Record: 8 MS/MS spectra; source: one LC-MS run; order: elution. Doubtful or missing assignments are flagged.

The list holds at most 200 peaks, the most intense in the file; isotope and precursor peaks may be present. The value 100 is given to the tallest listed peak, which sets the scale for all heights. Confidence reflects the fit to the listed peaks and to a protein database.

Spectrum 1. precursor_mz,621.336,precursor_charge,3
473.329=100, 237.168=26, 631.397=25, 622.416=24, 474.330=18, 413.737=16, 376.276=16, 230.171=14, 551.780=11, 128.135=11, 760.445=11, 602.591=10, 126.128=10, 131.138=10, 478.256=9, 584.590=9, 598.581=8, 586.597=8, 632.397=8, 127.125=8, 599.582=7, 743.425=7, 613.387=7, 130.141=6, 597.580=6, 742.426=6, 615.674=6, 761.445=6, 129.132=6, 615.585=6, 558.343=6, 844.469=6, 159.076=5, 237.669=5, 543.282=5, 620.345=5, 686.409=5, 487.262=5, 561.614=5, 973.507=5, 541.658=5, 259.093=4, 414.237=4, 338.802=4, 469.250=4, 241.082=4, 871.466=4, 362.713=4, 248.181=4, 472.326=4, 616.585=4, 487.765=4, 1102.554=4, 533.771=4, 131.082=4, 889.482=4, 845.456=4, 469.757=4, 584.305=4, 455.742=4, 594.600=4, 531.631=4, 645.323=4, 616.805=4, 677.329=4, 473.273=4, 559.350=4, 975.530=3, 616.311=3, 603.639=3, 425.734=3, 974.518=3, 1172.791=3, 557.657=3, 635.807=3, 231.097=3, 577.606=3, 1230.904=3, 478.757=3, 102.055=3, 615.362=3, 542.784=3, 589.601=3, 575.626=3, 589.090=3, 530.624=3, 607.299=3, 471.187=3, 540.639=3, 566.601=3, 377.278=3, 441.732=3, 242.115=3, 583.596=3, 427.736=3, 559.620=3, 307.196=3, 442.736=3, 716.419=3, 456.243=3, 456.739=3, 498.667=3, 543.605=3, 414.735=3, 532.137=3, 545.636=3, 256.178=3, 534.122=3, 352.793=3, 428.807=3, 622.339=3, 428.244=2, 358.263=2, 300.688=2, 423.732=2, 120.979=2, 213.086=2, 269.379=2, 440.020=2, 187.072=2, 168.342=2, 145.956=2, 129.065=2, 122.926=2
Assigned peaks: y1 at 376.276; y2 at 473.329; y2²⁺ at 237.168; y4 at 631.397; y5 at 760.445; y6 at 889.482; b3 at 558.343; b4 at 615.362; b5 at 686.409; b6 at 743.425; b7 at 844.469; b8 at 973.507; b8²⁺ at 487.262; b9 at 1102.554; b9²⁺ at 551.780; b10²⁺ at 616.311; y1-H2O at 358.263; y4-H2O at 613.387; y4-H2O²⁺ at 307.196; y5-H2O at 742.426; y6-H2O at 871.466; b7-H2O²⁺ at 413.737; b8-H2O²⁺ at 478.256; b9-H2O²⁺ at 542.784; b10-H2O²⁺ at 607.299; b11-H2O²⁺ at 635.807; internal GA at 129.065; internal GT-CO at 131.082; internal GT at 159.076; internal EG at 187.072; internal TE-H2O at 213.086; internal TE at 231.097; internal EE-H2O at 241.082; internal EE at 259.093; Imm-E at 102.055; whole tag at 230.171; tag reporter at 126.128; tag reporter at 127.125; tag reporter at 128.135; tag reporter at 129.132; tag reporter at 130.141; tag reporter at 131.138; y2²⁺ M+1 at 237.669; y1 M+1 at 377.278; b7-H2O²⁺ M+1 at 414.237; b7-H2O²⁺ M+2 at 414.735; y2 M+1 at 474.330; b8-H2O²⁺ M+1 at 478.757; b8²⁺ M+1 at 487.765; b3 M+1 at 559.350; y4 M+1 at 632.397; y5 M+1 at 761.445; b8 M+1 at 974.518
Best hit: K(tmt)AEGAGTEEEGTPK(tmt)
Estimated confidence: 0.75
Also possible: (tmt)-KAEGAGTEEEGTPK(tmt) (confidence 0.20)
The peaks do not settle the modification site.

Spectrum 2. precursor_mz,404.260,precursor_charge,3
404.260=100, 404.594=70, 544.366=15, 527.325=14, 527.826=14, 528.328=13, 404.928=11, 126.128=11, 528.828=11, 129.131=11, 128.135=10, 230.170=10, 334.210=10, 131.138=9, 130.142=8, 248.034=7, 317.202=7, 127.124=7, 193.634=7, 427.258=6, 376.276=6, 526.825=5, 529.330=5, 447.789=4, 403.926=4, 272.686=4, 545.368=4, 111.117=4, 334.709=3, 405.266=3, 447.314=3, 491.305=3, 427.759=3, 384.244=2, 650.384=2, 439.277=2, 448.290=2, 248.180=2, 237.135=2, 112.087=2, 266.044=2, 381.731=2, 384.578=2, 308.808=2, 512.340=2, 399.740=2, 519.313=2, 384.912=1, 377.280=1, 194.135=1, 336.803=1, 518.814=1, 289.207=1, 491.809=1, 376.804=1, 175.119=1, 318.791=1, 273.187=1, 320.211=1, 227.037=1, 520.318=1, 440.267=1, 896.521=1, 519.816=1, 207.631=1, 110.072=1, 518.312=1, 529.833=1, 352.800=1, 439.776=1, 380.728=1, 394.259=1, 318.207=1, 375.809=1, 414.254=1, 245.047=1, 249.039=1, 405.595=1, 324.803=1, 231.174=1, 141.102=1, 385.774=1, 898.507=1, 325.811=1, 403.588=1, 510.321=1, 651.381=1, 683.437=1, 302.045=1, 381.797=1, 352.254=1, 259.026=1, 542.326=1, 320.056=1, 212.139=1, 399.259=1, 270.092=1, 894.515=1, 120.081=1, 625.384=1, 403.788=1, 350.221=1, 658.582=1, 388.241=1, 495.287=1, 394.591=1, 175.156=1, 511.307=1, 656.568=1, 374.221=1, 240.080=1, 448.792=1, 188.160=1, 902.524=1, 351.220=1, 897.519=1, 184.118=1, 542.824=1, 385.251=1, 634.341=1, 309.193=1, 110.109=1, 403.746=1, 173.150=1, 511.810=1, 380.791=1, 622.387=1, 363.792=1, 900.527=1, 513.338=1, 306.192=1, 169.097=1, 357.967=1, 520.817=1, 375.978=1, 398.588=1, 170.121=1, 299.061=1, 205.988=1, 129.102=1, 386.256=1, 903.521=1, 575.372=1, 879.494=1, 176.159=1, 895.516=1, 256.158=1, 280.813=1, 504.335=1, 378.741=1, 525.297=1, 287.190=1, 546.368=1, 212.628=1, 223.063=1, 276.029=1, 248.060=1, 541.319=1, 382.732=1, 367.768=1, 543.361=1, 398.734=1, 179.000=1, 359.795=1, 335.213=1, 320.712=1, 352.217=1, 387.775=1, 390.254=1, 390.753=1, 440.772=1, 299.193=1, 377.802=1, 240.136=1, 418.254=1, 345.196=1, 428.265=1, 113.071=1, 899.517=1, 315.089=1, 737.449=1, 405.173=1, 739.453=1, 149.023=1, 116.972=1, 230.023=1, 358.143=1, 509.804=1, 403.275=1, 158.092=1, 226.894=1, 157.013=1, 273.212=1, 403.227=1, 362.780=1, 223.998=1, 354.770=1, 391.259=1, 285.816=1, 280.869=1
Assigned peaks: y1 at 376.276; y2 at 447.314; y3 at 544.366; y3²⁺ at 272.686; y5²⁺ at 399.259; y6²⁺ at 447.789; b1 at 317.202; b2 at 414.254; b3 at 511.307; b4²⁺ at 334.210; b6²⁺ at 418.254; y4-NH3 at 683.437; y6-NH3²⁺ at 439.277; b4-NH3 at 650.384; b5-NH3²⁺ at 374.221; a1 at 289.207; precursor-NH3³⁺ at 398.588; precursor³⁺ at 404.260; Imm-R-NH3 at 112.087; whole tag at 230.170; tag reporter at 126.128; tag reporter at 127.124; tag reporter at 128.135; tag reporter at 129.131; tag reporter at 130.142; tag reporter at 131.138; whole tag M+1 at 231.174; y3²⁺ M+1 at 273.187; b1 M+1 at 318.207; b4²⁺ M+1 at 334.709; b4²⁺ M+2 at 335.213; y1 M+1 at 377.280; precursor³⁺ M+1 at 404.594; precursor³⁺ M+2 at 404.928; precursor³⁺ M+3 at 405.266; y6-NH3²⁺ M+1 at 439.776; y6²⁺ M+1 at 448.290; y6²⁺ M+2 at 448.792; y3 M+1 at 545.368; y3 M+2 at 546.368
Best hit: (tmt)-SPPRPAK(tmt)
Estimated confidence: 0.98
Also possible: none found

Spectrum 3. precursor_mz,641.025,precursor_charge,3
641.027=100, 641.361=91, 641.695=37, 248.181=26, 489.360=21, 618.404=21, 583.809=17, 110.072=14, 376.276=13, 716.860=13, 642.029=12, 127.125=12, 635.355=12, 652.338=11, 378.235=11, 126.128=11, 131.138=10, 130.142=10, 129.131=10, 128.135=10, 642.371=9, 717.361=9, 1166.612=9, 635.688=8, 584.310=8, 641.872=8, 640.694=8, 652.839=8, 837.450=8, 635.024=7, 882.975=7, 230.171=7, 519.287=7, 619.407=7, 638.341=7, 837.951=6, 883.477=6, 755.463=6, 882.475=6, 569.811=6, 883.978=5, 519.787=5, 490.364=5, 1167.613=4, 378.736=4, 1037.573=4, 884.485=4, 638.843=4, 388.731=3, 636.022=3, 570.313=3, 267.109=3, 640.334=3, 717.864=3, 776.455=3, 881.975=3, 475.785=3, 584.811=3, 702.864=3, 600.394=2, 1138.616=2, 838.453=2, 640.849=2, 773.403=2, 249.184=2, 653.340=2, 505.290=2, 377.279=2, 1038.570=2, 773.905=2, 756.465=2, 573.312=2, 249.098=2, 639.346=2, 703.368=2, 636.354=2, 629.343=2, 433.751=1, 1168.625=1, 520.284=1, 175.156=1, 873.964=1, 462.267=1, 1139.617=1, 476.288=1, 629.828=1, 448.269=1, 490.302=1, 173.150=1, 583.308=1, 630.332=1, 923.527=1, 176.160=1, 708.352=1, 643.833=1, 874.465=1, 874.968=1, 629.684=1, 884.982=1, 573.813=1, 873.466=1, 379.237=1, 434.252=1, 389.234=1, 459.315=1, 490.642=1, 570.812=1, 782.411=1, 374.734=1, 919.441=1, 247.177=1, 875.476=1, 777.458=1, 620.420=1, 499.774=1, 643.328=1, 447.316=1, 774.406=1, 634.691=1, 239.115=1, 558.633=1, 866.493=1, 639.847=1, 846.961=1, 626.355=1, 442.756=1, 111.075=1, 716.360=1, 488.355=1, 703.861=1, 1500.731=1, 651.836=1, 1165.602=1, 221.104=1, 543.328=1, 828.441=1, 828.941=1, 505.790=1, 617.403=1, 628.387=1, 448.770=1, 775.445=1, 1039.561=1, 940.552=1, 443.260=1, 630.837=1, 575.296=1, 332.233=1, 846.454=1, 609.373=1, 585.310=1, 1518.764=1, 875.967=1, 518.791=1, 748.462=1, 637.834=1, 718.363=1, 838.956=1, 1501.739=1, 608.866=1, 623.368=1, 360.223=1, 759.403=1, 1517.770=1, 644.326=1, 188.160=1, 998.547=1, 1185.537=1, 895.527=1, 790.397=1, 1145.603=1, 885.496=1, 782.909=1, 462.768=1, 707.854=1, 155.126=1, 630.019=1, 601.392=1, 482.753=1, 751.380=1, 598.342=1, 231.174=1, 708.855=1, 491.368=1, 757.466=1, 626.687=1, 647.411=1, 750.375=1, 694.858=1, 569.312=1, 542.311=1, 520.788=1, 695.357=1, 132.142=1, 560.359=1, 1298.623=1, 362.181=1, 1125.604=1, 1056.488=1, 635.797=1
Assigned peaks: none made
Best hit: not identified

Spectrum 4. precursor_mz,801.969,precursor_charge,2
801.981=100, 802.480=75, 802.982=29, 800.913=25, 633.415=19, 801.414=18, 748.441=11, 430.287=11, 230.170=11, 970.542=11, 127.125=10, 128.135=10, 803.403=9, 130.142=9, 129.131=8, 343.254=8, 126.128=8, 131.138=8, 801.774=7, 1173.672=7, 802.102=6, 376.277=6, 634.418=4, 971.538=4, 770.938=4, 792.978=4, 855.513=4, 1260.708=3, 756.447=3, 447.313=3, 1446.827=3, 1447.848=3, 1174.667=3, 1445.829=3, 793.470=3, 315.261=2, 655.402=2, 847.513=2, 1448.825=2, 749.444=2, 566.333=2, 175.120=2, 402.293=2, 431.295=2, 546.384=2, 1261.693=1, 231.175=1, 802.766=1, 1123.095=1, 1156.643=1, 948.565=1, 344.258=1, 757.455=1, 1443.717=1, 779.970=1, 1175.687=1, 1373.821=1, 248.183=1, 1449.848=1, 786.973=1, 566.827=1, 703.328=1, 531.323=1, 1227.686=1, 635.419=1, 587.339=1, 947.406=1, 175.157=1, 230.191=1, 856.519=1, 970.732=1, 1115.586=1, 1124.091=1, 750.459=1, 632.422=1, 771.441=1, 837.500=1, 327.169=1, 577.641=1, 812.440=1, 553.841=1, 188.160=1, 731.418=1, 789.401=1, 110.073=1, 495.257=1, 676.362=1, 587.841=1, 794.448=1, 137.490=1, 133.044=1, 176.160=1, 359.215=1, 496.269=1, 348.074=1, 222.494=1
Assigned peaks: y1 at 376.277; y2 at 447.313; y3 at 546.384; y4 at 633.415; y5 at 748.441; y6 at 847.513; y7 at 948.565; y9 at 1173.672; y9²⁺ at 587.339; y10 at 1260.708; b1 at 343.254; b2 at 430.287; b4 at 655.402; b5 at 756.447; b6 at 855.513; b7 at 970.542; b9 at 1156.643; b10 at 1227.686; y5-NH3 at 731.418; b6-H2O at 837.500; a1 at 315.261; a2 at 402.293; precursor-H2O²⁺ at 792.978; precursor-NH3²⁺ at 793.470; precursor²⁺ at 801.981; internal PQT at 327.169; whole tag at 230.170; tag reporter at 126.128; tag reporter at 127.125; tag reporter at 128.135; tag reporter at 129.131; tag reporter at 130.142; tag reporter at 131.138; whole tag M+1 at 231.175; b1 M+1 at 344.258; y9²⁺ M+1 at 587.841; y4 M+1 at 634.418; y4 M+2 at 635.419; y5 M+1 at 749.444; b5 M+1 at 757.455; precursor²⁺ M+1 at 802.480; precursor²⁺ M+2 at 802.982; b6 M+1 at 856.519; b7 M+1 at 971.538; y9 M+1 at 1174.667
Best hit: (tmt)-LSPQTVN(deam)SVAK(tmt)
Estimated confidence: 0.99
Also possible: none found

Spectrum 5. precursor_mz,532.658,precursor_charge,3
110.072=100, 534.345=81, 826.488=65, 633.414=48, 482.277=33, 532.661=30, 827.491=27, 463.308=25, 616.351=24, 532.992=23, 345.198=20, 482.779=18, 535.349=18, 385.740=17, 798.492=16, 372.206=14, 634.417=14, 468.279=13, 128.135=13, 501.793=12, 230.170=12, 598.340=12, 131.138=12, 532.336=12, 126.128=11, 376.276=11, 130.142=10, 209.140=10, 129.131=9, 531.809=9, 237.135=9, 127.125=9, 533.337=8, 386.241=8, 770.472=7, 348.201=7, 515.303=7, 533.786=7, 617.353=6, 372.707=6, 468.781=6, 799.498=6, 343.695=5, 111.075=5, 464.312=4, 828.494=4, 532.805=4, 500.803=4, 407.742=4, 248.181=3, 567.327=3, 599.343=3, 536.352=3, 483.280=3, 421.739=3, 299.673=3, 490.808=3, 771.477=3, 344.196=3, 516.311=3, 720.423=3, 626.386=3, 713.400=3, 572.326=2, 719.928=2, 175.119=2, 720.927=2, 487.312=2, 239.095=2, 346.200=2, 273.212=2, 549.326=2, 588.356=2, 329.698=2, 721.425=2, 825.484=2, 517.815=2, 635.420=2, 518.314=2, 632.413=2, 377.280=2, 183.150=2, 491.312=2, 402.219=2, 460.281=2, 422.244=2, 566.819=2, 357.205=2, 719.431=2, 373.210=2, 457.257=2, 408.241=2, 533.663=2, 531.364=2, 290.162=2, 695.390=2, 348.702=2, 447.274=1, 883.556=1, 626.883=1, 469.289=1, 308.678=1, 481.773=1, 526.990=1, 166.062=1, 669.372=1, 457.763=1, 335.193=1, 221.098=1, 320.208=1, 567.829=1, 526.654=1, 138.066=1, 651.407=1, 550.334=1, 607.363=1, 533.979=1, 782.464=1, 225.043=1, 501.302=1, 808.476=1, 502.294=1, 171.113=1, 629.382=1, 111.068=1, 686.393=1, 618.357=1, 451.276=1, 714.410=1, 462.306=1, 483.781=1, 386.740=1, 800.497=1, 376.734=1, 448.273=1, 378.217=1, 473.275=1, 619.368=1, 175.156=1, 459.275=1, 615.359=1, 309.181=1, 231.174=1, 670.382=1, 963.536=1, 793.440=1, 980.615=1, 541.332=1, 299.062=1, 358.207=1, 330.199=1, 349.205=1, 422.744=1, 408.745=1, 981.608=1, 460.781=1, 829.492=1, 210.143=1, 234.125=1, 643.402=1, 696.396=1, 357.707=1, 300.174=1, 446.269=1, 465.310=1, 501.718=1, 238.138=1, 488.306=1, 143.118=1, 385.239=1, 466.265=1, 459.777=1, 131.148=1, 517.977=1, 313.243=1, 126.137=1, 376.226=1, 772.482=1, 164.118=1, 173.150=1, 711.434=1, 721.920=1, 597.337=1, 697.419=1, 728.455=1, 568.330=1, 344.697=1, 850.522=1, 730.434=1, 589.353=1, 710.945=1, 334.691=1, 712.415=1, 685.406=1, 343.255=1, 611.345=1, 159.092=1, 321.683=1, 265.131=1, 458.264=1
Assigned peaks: y1 at 376.276; y2 at 463.308; y3 at 534.345; y4 at 633.414; y5 at 770.472; y5²⁺ at 385.740; y6 at 883.556; y7 at 980.615; y7²⁺ at 490.808; y8²⁺ at 541.332; y10²⁺ at 626.386; b1 at 345.198; b2 at 402.219; b3 at 515.303; b4 at 616.351; b5 at 713.400; b6 at 826.488; b7²⁺ at 482.277; b9²⁺ at 567.327; y5-H2O²⁺ at 376.734; b4-H2O at 598.340; b5-H2O at 695.390; b6-H2O at 808.476; b7-H2O²⁺ at 473.275; a3 at 487.312; a4 at 588.356; a5 at 685.406; a6 at 798.492; precursor-H2O³⁺ at 526.654; internal GI-CO at 143.118; internal GI at 171.113; internal HV-CO at 209.140; internal HV at 237.135; internal PLH at 348.201; internal PLHV at 447.274; Imm-H at 110.072; whole tag at 230.170; tag reporter at 126.128; tag reporter at 127.125; tag reporter at 128.135; tag reporter at 129.131; tag reporter at 130.142; tag reporter at 131.138; tag reporter at 131.148; Imm-H M+1 at 111.075; internal HV-CO M+1 at 210.143; whole tag M+1 at 231.174; internal HV M+1 at 238.138; b1 M+1 at 346.200; internal PLH M+1 at 349.205; y1 M+1 at 377.280; y5²⁺ M+1 at 386.241; y5²⁺ M+2 at 386.740; y2 M+1 at 464.312; b7²⁺ M+1 at 482.779; b7²⁺ M+2 at 483.280; b7²⁺ M+3 at 483.781; y7²⁺ M+1 at 491.312; b3 M+1 at 516.311; precursor-H2O³⁺ M+1 at 526.990; y3 M+1 at 535.349; y3 M+2 at 536.352; b9²⁺ M+1 at 567.829; b9²⁺ M+2 at 568.330; b4-H2O M+1 at 599.343; b4 M+1 at 617.353; b4 M+2 at 618.357; y10²⁺ M+1 at 626.883; y4 M+1 at 634.417; y4 M+2 at 635.420; b5-H2O M+1 at 696.396; y5 M+1 at 771.477; y5 M+2 at 772.482; a6 M+1 at 799.498; a6 M+2 at 800.497; b6 M+1 at 827.491; b6 M+2 at 828.494; b6 M+3 at 829.492
Best hit: (tmt)-N(deam)GITPLHVASK(tmt)
Estimated confidence: 0.99
Also possible: none found

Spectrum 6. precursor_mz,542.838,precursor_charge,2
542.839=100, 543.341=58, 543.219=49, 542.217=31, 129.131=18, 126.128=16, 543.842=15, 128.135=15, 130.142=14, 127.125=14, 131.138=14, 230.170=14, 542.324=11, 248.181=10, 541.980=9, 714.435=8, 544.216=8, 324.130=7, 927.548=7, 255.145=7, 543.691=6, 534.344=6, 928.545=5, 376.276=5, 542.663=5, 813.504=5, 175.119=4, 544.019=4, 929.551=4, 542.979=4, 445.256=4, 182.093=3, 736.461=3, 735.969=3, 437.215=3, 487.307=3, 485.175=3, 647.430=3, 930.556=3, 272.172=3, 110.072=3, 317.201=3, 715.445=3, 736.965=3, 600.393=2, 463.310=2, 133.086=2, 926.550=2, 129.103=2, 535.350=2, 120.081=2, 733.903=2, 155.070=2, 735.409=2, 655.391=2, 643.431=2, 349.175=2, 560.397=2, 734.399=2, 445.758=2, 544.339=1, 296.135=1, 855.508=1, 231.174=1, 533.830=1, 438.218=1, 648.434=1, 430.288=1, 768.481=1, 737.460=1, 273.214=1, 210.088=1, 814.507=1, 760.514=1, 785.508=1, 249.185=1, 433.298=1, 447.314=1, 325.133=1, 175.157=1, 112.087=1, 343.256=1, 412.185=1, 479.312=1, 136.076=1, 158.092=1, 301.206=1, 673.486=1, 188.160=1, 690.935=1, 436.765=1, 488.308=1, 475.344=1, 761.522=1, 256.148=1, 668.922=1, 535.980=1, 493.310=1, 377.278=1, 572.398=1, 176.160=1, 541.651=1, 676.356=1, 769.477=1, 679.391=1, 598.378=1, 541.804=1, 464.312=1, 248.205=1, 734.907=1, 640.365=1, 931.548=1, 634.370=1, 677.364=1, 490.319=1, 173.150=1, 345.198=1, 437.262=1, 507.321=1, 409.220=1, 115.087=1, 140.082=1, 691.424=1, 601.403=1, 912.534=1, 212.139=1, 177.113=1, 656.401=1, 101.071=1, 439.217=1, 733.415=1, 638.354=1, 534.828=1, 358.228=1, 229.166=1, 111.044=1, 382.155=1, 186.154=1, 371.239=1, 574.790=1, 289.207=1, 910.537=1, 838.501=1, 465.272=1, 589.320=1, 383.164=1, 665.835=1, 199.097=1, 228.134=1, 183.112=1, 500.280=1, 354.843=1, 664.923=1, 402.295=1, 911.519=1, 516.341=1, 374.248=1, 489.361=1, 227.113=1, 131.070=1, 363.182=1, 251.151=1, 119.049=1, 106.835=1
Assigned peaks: y1 at 175.119; y2 at 272.172; y3 at 371.239; y6 at 655.391; y7 at 768.481; b1 at 317.201; b2 at 430.288; b3 at 487.307; b4 at 600.393; b5 at 714.435; b6 at 813.504; y1-NH3 at 158.092; y2-NH3 at 255.145; y6-NH3 at 638.354; a1 at 289.207; a2 at 402.295; a4 at 572.398; a6 at 785.508; precursor-H2O²⁺ at 533.830; precursor²⁺ at 542.839; Imm-R-NH3 at 112.087; whole tag at 230.170; tag reporter at 126.128; tag reporter at 127.125; tag reporter at 128.135; tag reporter at 129.131; tag reporter at 130.142; tag reporter at 131.138; whole tag M+1 at 231.174; y2-NH3 M+1 at 256.148; b3 M+1 at 488.308; precursor²⁺ M+1 at 543.341; precursor²⁺ M+2 at 543.842; precursor²⁺ M+3 at 544.339; b6 M+1 at 814.507
Best hit: (tmt)-SLGINVPR
Estimated confidence: 0.99
Also possible: none found

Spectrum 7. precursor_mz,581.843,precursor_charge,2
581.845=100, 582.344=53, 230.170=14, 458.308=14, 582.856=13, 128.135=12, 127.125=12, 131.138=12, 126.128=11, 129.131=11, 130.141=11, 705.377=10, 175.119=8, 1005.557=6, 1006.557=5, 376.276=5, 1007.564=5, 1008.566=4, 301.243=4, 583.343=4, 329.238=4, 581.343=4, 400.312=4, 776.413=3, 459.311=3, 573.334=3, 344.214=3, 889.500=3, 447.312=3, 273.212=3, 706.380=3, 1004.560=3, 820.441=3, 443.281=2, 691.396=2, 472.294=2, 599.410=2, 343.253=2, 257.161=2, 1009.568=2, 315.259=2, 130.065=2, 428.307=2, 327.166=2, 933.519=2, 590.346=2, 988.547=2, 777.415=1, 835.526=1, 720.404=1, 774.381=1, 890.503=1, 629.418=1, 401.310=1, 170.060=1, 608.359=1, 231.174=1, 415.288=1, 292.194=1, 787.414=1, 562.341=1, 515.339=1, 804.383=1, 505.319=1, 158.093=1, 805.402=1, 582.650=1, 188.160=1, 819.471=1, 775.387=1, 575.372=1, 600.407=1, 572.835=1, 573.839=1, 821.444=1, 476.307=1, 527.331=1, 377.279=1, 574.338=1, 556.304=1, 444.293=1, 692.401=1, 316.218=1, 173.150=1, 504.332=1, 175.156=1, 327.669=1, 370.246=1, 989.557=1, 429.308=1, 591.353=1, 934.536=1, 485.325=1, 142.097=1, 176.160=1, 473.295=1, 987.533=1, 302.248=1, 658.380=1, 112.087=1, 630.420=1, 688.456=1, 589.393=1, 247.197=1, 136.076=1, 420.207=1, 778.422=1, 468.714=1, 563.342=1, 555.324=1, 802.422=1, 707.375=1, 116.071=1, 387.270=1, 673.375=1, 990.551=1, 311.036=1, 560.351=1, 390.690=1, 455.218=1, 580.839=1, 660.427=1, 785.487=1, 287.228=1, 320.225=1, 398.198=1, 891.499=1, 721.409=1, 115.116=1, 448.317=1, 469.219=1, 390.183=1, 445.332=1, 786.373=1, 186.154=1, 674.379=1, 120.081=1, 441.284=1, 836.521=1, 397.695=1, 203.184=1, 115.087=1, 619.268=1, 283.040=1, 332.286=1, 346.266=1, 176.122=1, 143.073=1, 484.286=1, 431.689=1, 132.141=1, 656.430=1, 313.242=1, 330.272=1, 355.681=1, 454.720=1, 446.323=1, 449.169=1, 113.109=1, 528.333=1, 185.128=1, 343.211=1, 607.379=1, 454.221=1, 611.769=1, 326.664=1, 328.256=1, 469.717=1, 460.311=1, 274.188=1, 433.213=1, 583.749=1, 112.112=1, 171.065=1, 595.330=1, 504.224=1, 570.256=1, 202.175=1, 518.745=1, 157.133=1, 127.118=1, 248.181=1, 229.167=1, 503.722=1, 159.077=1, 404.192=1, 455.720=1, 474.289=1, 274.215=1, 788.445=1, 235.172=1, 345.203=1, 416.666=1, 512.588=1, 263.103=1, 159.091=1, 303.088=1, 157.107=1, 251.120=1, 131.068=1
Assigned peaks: y1 at 175.119; y2 at 274.188; y3 at 387.270; y4 at 458.308; y5 at 573.334; y6 at 720.404; y7 at 819.471; b1 at 344.214; b2 at 443.281; b3 at 590.346; b4 at 705.377; b5 at 776.413; b6 at 889.500; y1-H2O at 157.107; y1-NH3 at 158.093; y2-NH3 at 257.161; y3-NH3 at 370.246; y4-NH3 at 441.284; y5-NH3 at 556.304; a1 at 316.218; a2 at 415.288; precursor-H2O²⁺ at 572.835; precursor²⁺ at 581.845; Imm-R-NH3 at 112.087; Imm-F at 120.081; whole tag at 230.170; tag reporter at 126.128; tag reporter at 127.125; tag reporter at 128.135; tag reporter at 129.131; tag reporter at 130.141; tag reporter at 131.138; tag reporter M+1 at 132.141; y1 M+1 at 176.122; whole tag M+1 at 231.174; y4 M+1 at 459.311; y4 M+2 at 460.311; y5 M+1 at 574.338; precursor²⁺ M+1 at 582.344; b3 M+1 at 591.353; b4 M+1 at 706.380; y6 M+1 at 721.409; b5 M+1 at 777.415; b5 M+2 at 778.422; b6 M+1 at 890.503; b6 M+2 at 891.499
Best hit: (tmt)-NVFN(deam)ALVR
Estimated confidence: 0.99
Also possible: none found

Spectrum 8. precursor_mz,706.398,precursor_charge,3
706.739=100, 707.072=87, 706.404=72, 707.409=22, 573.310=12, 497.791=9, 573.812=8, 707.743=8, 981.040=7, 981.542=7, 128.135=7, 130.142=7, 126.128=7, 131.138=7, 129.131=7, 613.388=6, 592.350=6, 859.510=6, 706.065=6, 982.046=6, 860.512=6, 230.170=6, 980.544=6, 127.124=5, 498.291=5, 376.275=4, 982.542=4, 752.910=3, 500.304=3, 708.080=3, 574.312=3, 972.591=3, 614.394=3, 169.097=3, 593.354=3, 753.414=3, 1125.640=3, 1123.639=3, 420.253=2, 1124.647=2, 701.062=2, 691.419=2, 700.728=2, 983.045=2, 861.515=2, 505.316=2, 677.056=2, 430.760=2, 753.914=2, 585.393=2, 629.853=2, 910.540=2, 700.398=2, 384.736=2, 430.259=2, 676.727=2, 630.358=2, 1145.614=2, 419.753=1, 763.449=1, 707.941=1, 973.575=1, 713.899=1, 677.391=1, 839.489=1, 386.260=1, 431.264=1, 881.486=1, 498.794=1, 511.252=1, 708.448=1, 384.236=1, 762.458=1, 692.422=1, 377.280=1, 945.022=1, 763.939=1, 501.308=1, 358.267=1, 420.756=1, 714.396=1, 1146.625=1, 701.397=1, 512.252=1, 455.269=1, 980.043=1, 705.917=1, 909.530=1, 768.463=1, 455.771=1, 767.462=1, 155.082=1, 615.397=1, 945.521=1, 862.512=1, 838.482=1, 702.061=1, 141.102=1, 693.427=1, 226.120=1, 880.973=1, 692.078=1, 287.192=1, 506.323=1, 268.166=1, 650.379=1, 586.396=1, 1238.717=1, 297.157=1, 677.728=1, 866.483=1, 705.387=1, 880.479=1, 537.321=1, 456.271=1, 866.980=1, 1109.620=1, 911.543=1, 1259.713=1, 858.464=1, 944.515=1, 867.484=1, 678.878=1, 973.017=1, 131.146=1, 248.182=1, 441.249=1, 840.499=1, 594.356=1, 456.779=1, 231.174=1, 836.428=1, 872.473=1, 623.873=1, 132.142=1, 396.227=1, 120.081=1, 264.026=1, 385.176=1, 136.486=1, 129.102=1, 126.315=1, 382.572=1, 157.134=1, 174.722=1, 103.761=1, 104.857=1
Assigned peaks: y1 at 376.275; y2 at 505.316; y3 at 592.350; y4 at 691.419; y5 at 762.458; y6 at 859.510; y6²⁺ at 430.259; y7 at 972.591; y13²⁺ at 752.910; y15²⁺ at 866.483; b1 at 287.192; b2 at 386.260; b3 at 500.304; b4 at 613.388; b6 at 767.462; b8 at 909.530; b10 at 1145.614; a2 at 358.267; a4 at 585.393; precursor-H2O³⁺ at 700.398; precursor³⁺ at 706.404; internal PGA at 226.120; internal LPG at 268.166; internal PGAA at 297.157; internal PGAAV at 396.227; whole tag at 230.170; tag reporter at 126.128; tag reporter at 127.124; tag reporter at 128.135; tag reporter at 129.131; tag reporter at 130.142; tag reporter at 131.138; tag reporter at 131.146; tag reporter M+1 at 132.142; whole tag M+1 at 231.174; y1 M+1 at 377.280; b3 M+1 at 501.308; y2 M+1 at 506.323; a4 M+1 at 586.396; y3 M+1 at 593.354; y3 M+2 at 594.356; b4 M+1 at 614.394; b4 M+2 at 615.397; y4 M+1 at 692.422; y4 M+2 at 693.427; precursor-H2O³⁺ M+1 at 700.728; precursor-H2O³⁺ M+2 at 701.062; precursor-H2O³⁺ M+3 at 701.397; precursor³⁺ M+1 at 706.739; precursor³⁺ M+2 at 707.072; precursor³⁺ M+3 at 707.409; y13²⁺ M+1 at 753.414; y13²⁺ M+2 at 753.914; y6 M+1 at 860.512; y6 M+2 at 861.515; y6 M+3 at 862.512; y15²⁺ M+1 at 866.980; y15²⁺ M+2 at 867.484; b10 M+1 at 1146.625
Best hit: (tmt)-GVNLPGAAVDLPAVSEK(tmt) with a sodium ion in place of a proton (+21.982 Da) (unlocalised)
Estimated confidence: 0.90
Also possible: none found

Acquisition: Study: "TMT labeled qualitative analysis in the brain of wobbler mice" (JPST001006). Sample organism: Mus musculus. Recorded for this sample: material: brain; tmt mix: wobbler and wild type; fraction: 12. Protease for the digest: trypsin. Instrument for these spectra: Q Exactive.